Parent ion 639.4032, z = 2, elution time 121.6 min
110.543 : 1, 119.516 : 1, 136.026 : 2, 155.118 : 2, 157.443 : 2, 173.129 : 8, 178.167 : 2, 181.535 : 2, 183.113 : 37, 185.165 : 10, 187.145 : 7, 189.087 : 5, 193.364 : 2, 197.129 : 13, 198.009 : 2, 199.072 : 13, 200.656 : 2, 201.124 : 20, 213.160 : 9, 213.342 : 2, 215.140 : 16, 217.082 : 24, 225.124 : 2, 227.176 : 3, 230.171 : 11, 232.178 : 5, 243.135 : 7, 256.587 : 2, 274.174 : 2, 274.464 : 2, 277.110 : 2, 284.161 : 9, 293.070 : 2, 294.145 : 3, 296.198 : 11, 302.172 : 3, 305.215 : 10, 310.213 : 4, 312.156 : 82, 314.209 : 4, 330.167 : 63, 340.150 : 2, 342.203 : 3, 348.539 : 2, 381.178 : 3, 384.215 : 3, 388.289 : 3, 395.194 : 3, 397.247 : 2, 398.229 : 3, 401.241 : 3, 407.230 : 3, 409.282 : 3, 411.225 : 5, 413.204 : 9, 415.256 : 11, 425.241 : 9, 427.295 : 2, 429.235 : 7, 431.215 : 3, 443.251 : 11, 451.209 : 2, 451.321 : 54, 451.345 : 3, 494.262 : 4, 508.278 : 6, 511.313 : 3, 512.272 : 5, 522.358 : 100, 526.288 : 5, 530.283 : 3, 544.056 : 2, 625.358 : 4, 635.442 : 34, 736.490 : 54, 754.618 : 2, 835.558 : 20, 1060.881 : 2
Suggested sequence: LSEIVTLAK[TMTpro]
Estimated confidence: very high
Not ruled out: nothing close
Modifications: a TMTpro tag on K9
Precursor error: -0.7 ppm
Explained intensity: 82%
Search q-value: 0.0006
Species: Mus musculus
Precursor neutral mass: 1276.792 Da
Order not shown by the fragments: L1-S2
Peak assignments: 173.129: a2, 183.113: b2-H2O, 185.165: int(IV-CO), 187.145: int(TL-CO), 189.087: int(SE-CO), 197.129: int(TL-H2O), 199.072: int(SE-H2O), 201.124: b2, 213.160: int(IV), 215.140: int(TL), 217.082: int(SE), 225.124: int(EI-H2O), 243.135: int(EI), 296.198: int(IVT-H2O), 302.172: a3, 305.215: cleaved tag, 312.156: b3-H2O, 314.209: int(IVT), 330.167: b3, 342.203: int(EIV), 409.282: y5-H2O²⁺, 415.256: a4, 425.241: b4-H2O, 427.295: int(IVTL), 429.235: int(SEIV), 443.251: b4, 451.321: y1, 522.358: y2, 625.358: b6-H2O, 635.442: y3, 736.490: y4, 835.558: y5

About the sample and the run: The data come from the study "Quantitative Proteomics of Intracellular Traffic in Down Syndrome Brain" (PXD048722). The sample was prepared from Mus musculus. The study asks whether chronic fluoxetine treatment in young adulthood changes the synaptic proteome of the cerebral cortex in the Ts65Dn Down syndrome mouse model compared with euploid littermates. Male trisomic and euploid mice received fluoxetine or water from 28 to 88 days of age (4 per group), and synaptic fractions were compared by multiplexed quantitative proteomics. Experimental condition: strain: Ts65Dn x B6C3F1 offspring; material: cerebral cortex synaptic fraction; extract: Triton-insoluble synaptic fraction. Proteolysis was carried out with trypsin. These spectra were measured on Orbitrap Fusion.